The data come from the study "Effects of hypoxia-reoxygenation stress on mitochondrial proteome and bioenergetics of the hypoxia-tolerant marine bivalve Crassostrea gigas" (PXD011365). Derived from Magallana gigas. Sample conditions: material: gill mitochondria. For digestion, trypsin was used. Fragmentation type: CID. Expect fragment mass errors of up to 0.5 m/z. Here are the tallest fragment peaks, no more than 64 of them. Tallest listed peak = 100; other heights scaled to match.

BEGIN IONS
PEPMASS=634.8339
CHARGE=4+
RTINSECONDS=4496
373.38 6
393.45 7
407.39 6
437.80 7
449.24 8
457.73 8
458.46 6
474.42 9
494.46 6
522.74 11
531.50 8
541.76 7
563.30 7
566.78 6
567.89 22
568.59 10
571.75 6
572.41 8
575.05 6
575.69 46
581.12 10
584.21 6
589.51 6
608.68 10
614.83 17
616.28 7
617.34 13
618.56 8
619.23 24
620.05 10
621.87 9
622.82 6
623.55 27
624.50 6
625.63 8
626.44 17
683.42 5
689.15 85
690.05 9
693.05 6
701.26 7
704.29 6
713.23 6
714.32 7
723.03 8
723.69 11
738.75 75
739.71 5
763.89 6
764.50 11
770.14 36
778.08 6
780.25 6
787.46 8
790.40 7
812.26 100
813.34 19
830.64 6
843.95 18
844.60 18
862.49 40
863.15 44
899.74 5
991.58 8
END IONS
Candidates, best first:
1. TQKLENVTM[Oxidation]VLEFLERDEGIR [very high, 99%]
Modified residues: oxidation on M9; Chemical formula: C109H182N30O37S; Calculated monoisotopic mass: 2535.3003 Da; Backbone bonds with an ion: 8 of 20; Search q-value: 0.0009; Measured neutral mass: 2535.306 Da; Order taken from the database: T1-Q2, K3-N6, L11-E12, F13-D17, E18-R21
Annotation: 474.42 is y4 | 531.50 is b9^2+ | 567.89 is y9^2+ | 575.69 is y14^3+ | 581.12 is b10^2+ | 608.68 is y15^3+ | 623.55 is y10-H2O^2+ | 689.15 is y11^2+ | 714.32 is b6 | 738.75 is y12^2+ | 770.14 is y19^3+ | 812.26 is y13^2+ | 862.49 is y14^2+